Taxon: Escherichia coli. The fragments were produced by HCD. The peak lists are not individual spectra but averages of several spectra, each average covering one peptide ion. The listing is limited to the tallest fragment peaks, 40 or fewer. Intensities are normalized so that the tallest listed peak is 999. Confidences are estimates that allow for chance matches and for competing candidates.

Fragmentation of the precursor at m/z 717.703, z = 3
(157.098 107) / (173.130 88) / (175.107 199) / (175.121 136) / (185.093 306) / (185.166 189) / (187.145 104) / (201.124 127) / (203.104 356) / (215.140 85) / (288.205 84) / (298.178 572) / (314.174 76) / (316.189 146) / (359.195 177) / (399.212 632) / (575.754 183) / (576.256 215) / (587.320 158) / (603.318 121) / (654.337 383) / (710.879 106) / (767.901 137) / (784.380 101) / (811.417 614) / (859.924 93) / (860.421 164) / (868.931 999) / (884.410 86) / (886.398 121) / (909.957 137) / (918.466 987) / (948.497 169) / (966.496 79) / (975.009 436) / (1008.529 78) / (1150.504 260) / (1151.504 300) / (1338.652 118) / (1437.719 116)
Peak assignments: 175.107 (a2) | 175.121 (y1) | 185.093 (b2-H2O) | 187.145 (internal TI-CO) | 203.104 (b2) | 215.140 (internal TI) | 298.178 (b3-H2O) | 316.189 (b3) | 399.212 (y3) | 654.337 (y11++) | 710.879 (y12++) | 767.901 (y13++) | 811.417 (y14++) | 859.924 (y15-H2O++) | 860.421 (y15-NH3++) | 868.931 (y15++) | 884.410 (y7) | 909.957 (y16-NH3++) | 918.466 (y16++) | 966.496 (y17-NH3++) | 975.009 (y17++)
Ranked matches:
- TTIVDSNLPVARPSWDHSR (confidence 99%)
Monoisotopic mass: 2150.0869 Da
Share of listed intensity explained: 71%
Bond coverage: 10 of 18
Species: Escherichia coli
Stretches of unproven order: P9-R12, P13-D16, H17-S18